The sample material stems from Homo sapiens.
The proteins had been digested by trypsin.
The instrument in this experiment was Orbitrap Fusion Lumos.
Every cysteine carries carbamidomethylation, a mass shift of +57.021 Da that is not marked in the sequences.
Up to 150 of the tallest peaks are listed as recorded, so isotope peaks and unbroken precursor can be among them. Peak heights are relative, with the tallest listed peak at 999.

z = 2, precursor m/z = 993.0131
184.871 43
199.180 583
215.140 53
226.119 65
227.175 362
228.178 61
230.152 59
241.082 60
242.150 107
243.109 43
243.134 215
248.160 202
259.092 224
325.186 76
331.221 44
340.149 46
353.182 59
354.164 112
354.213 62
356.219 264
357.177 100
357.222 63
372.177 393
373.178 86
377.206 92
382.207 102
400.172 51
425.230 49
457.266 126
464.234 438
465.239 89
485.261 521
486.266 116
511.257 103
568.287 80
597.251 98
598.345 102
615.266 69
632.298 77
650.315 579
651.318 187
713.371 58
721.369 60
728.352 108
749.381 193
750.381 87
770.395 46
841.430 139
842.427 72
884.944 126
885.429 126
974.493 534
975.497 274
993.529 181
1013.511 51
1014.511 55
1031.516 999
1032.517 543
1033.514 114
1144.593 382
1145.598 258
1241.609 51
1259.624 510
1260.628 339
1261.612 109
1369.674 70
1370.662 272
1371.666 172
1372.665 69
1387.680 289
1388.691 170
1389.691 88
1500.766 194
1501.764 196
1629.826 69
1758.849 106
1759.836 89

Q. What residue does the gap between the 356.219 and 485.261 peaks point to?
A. Between the peaks lies a gap of 129.042, matching glutamate (E), for which the residue mass is 129.043.

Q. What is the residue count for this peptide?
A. 17 amino acid residues.

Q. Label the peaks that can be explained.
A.
  248.160 y2 +TK
  377.206 y3 +E
  464.234 y4 +S
  650.315 y5 +W
  749.381 y6 +V
  974.493 y8 +PQ
  1031.516 y9 +G
  1144.593 y10 +L
  1259.624 y11 +D
  1387.680 y12 +Q
  1500.766 y13 +L
  1629.826 y14 +E
  1758.849 y15 +E
  227.175 b2 +II
  356.219 b3 +E
  485.261 b4 +E
  598.345 b5 +L
  841.430 b7 +QD
  230.152 y2-H2O
  632.298 y5-H2O
  1013.511 y9-H2O
  1241.609 y11-H2O
  1369.674 y12-H2O
  1370.662 y12-NH3
  199.180 a2
  457.266 a4
  215.140 internal IE-CO
  226.119 internal PQ
  241.082 internal EE-H2O
  242.150 internal LQ
  243.134 internal IE
  259.092 internal EE
  325.186 internal PQV
  354.164 internal IEE-H2O
  357.177 internal LQD
  372.177 internal IEE
  382.207 internal GPQV
  228.178 b2 13C
  357.222 b3 13C
  373.178 internal IEE 13C
  465.239 y4 13C
  486.266 b4 13C
  651.318 y5 13C
  750.381 y6 13C
  842.427 b7 13C
  975.497 y8 13C
  1014.511 y9-H2O 13C
  1032.517 y9 13C
  1033.514 y9 13C2
  1145.598 y10 13C
  1260.628 y11 13C
  1371.666 y12-NH3 13C
  1372.665 y12-NH3 13C2
  1388.691 y12 13C
  1389.691 y12 13C2
  1501.764 y13 13C

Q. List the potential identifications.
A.
#1 IIEELQDLGPQVWSETK: 99%

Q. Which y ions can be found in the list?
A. y2, y3, y4, y5, y6, y8, y9, y10, y11, y12, y13, y14 and y15.